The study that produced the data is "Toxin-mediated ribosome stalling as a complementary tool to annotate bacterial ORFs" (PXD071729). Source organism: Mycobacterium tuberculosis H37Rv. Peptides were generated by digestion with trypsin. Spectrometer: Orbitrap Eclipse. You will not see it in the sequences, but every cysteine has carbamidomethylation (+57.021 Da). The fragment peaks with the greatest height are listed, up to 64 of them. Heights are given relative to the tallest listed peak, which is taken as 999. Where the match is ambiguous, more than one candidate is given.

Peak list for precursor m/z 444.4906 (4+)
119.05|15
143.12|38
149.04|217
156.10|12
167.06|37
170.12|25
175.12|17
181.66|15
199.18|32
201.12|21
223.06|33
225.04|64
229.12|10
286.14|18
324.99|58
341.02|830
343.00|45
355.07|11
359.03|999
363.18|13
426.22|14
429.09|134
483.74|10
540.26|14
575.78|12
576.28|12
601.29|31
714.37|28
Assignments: y1 +R 175.12; y3 +GM 363.18; y5 +TH 601.29; y6 +L 714.37; y7^2 +H 426.22; y10^2 +NGG 540.26; y11^2 +A 575.78; a2 199.18; y11^2 M+1 576.28
Likeliest peptide: LLGLDLANGGHLTHGMR
How sure: 90%
Not ruled out: none close
Modifications: none; Calculated monoisotopic mass: 1773.9308 Da; Explained intensity: 6%; Bond coverage: 7 of 16; Residues the ladder does not order: L1-L6, N8-G10, T13-H14, G15-M16